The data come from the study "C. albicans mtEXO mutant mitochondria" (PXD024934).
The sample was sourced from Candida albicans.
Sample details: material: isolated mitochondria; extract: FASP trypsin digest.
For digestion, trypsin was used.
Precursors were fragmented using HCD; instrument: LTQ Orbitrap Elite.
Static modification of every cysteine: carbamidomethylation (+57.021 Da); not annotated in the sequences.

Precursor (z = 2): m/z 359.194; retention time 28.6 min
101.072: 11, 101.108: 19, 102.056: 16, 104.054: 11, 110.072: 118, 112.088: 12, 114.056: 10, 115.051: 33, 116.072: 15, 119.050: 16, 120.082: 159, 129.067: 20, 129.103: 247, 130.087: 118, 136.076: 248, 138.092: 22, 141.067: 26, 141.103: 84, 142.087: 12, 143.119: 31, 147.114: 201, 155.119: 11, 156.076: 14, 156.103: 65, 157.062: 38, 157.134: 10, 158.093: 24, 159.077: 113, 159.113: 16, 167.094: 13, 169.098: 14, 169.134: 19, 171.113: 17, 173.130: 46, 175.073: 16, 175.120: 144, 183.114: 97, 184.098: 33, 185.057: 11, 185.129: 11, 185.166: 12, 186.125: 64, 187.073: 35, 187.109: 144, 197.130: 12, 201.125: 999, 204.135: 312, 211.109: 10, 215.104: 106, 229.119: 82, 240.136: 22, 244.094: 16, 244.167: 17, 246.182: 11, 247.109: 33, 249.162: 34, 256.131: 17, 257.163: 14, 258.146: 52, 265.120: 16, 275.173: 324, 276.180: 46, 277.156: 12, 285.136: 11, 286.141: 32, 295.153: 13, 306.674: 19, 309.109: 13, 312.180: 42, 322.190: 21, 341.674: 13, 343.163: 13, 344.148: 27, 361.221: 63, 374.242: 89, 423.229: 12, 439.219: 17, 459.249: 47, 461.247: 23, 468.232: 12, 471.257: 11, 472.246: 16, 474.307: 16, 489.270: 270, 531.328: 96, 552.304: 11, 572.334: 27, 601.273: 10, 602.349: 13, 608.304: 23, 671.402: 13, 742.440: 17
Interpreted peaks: internal-AG-CO 101.072; imm. K 101.108; internal-AG 129.067; y(1)-H2O 129.103; y(1)-NH3 130.087; internal-VA-CO 143.119; y(1) 147.114; internal-VA 171.113; y(2)-H2O 186.125; y(2)-NH3 187.109; a(2) 201.125; y(2) 204.135; b(2)-H2O 211.109; internal-DV 215.104; b(2) 229.119; y(3)-H2O 257.163; y(3)-NH3 258.146; y(3) 275.173; internal-DVA 286.141; internal-DVAG 343.163; b(3) 344.148; y(4) 374.242; y(5)-H2O 471.257; y(5)-NH3 472.246; y(5) 489.270; y(6) 602.349
Ranking:
#1 DLDVAGK	very strong
Formula: C30H52N8O12
Matched intensity: 59%
Backbone bonds with an ion: 6 of 6
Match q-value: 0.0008
Organism: Candida albicans
Stretches of unproven order: none